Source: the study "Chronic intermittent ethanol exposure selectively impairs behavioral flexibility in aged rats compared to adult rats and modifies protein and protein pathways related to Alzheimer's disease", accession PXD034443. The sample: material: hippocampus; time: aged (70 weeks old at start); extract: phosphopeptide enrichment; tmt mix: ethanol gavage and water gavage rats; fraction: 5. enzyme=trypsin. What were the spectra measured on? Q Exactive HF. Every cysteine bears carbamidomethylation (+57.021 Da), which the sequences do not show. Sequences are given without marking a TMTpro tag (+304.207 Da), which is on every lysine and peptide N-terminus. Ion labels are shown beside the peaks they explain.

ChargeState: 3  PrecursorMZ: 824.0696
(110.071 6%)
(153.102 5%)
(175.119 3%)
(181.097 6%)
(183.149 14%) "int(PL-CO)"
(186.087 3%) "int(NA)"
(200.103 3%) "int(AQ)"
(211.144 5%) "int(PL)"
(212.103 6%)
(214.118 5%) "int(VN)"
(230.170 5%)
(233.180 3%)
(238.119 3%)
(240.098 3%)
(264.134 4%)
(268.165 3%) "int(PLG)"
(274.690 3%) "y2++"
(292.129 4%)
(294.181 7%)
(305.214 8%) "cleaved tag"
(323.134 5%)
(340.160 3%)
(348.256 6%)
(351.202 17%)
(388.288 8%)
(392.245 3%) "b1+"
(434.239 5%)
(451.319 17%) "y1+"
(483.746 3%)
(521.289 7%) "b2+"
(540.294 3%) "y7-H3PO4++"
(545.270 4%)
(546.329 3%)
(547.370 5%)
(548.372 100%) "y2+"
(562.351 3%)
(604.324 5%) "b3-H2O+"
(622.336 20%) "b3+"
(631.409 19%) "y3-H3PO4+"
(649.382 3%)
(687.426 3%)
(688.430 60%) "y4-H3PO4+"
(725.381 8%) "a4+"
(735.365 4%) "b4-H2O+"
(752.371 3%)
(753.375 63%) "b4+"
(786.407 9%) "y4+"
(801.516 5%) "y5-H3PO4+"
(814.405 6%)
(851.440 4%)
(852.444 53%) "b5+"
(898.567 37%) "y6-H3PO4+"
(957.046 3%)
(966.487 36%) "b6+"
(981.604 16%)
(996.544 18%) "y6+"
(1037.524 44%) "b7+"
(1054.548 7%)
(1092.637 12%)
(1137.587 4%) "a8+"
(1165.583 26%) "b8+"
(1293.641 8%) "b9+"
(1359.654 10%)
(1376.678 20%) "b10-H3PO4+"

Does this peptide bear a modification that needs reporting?
Modified: yes (phosphorylation on T10 and phosphorylation on T14).

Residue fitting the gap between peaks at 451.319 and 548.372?
Subtraction gives 97.053, which matches the residue mass of proline (P) (97.053).

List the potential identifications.
SETMVNAQQT[+79.9663]PLGT[+79.9663]PK
Confidence: 0.99
Not ruled out: n/a

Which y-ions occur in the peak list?
y1, y2, y4 and y6.

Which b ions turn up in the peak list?
b1, b2, b3, b4, b5, b6, b7, b8 and b9.

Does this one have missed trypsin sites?
There are none.

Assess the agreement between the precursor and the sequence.
We calculate m/z 824.0697, so the error is -0.1 ppm.